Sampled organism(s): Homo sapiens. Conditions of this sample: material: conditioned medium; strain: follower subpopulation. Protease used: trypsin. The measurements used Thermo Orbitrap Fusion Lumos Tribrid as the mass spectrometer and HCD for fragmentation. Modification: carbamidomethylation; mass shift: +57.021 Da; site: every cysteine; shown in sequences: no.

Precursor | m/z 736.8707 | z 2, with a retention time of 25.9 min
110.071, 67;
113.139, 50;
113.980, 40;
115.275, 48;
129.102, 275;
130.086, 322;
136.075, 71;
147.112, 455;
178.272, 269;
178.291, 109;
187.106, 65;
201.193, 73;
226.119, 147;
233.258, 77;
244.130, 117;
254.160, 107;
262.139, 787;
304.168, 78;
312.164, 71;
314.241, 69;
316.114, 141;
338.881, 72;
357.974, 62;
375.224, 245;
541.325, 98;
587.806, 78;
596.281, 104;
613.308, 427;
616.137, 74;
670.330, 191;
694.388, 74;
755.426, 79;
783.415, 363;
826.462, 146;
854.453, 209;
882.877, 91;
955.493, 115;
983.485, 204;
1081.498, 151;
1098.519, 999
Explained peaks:
- y1 +K, 147.112
- y2 +D, 262.139
- y3 +I, 375.224
- b2 +RP, 254.160
- b5 +FPD, 613.308
- b6 +G, 670.330
- b7 +L, 783.415
- b8 +A, 854.453
- b9 +E, 983.485
- b10 +D, 1098.519
- y1-H2O, 129.102
- y1-NH3, 130.086
- y2-H2O, 244.130
- b5-NH3, 596.281
- b10-NH3, 1081.498
- a9, 955.493
- internal-AED, 316.114
Suggested sequence: RPFPDGLAEDIDK (99%)
Formula: C65H101N17O22 | Calculated mass: 1471.7307 Da | Error: -2.6 ppm | Matched intensity: 72% | Backbone bonds with an ion: 9 of 12 | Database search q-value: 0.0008 | Peptide ends: one end was not made by the enzyme | Residues whose order the peaks leave open: R1-P2, F3-D5